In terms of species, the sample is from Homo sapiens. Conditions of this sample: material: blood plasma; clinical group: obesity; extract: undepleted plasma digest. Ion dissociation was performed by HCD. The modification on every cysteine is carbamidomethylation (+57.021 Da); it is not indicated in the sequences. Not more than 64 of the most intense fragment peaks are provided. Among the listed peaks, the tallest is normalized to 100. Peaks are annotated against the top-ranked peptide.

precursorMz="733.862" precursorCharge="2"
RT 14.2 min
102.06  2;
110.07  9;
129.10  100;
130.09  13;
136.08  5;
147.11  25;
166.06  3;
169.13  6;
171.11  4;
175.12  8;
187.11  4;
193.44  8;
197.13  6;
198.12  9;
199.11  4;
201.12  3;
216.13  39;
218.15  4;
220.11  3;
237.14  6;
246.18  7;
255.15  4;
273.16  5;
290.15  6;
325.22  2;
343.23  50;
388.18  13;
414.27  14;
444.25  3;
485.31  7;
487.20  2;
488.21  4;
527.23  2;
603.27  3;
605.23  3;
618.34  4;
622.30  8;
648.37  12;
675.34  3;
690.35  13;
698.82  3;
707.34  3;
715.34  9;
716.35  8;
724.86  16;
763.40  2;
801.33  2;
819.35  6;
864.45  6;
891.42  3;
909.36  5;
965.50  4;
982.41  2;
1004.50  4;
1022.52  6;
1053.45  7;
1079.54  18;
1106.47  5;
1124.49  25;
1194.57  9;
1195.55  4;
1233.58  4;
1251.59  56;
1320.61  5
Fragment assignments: y1 +K 147.11 | y2 +V 246.18 | y3 +P 343.23 | y4 +A 414.27 | y5 +A 485.31 | y6 +Y 648.37 | y7 +D 763.40 | y8 +T 864.45 | y9 +T 965.50 | y10 +G 1022.52 | y11 +G 1079.54 | y12 +D 1194.57 | b2 +[Carbamyl]-KT 273.16 | b3 +D 388.18 | b6 +GGT 603.27 | b8 +TD 819.35 | b9 +Y 982.41 | b10 +A 1053.45 | b10^2+ 527.23 | b11 +A 1124.49 | b13 +PV 1320.61 | y1-H2O 129.10 | y1-NH3 130.09 | y3-H2O 325.22 | y10-H2O 1004.50 | b2-H2O 255.15 | b8-H2O 801.33 | b11-H2O 1106.47 | prec-H2O^2+ 724.86 | internal-PV-CO 169.13 | internal-PV 197.13 | immonium Y 136.08
Top candidate: [Carbamyl]-KTDGGTTDYAAPVK, 99%
PTMs: carbamylation on the N-terminus
Chemical formula: C62H99N17O24
Backbone bonds with an ion: 12 of 13
Source protein: Immunoglobulin heavy variable 3-15 (IGHV3-15, A0A0B4J1V0)
Position in protein: 73-86
Precursor neutral mass: 1465.709 Da
Order not shown by the fragments: K1-T2